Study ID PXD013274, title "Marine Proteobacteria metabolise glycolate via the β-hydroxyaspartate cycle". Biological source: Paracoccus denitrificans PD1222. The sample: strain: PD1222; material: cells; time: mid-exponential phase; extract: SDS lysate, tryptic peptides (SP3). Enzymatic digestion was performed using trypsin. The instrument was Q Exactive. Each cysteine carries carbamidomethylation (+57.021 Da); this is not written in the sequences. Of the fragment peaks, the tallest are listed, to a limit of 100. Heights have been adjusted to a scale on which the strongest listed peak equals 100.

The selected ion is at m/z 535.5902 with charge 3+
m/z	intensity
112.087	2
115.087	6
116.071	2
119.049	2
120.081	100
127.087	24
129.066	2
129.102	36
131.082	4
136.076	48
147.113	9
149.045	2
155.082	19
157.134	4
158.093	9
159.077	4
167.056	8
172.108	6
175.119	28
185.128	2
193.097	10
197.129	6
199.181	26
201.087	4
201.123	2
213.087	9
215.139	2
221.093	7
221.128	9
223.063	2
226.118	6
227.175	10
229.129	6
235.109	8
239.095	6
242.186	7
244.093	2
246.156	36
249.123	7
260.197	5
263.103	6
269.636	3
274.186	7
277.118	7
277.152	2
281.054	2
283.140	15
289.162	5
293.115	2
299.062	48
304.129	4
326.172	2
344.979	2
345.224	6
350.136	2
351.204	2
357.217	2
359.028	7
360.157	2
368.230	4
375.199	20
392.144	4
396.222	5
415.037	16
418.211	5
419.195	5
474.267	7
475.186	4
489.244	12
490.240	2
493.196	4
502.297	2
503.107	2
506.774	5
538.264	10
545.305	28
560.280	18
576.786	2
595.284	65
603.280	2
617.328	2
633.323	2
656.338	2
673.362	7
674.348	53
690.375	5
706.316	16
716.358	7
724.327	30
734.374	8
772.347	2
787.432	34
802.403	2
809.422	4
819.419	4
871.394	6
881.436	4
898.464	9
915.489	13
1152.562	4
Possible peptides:
1) LKDFETFEGYEAR | 99%
Theoretical neutral mass: 1603.7518 Da; Mass error: -1.9 ppm; Explained intensity: 40%; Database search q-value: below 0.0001; Protein match: Ribosome maturation factor RimP (rimP, A1B584); Location: 95-107; Protein's organism: Paracoccus denitrificans
Interpreted peaks: [(112.087, "immonium R-NH3"), (120.081, "immonium F"), (136.076, "immonium Y"), (158.093, "y1-NH3"), (175.119, "y1"), (229.129, "y2-NH3"), (242.186, "b2"), (246.156, "y2"), (269.636, "y4++"), (350.136, "int. EGY"), (357.217, "b3"), (375.199, "y3"), (392.144, "int. DFE"), (493.196, "int. DFET"), (538.264, "y4"), (595.284, "y5"), (633.323, "b5"), (706.316, "y6-H2O"), (716.358, "b6-H2O"), (724.327, "y6"), (734.374, "b6"), (871.394, "y7"), (881.436, "b7")]
Apparently also in the isolation window: LKDLGYELGDNQLK, charge 3, m/z 535.95; its peaks: y1 147.113, y2 260.197, y4 502.297, y5 617.328, y6 674.348, y7 787.432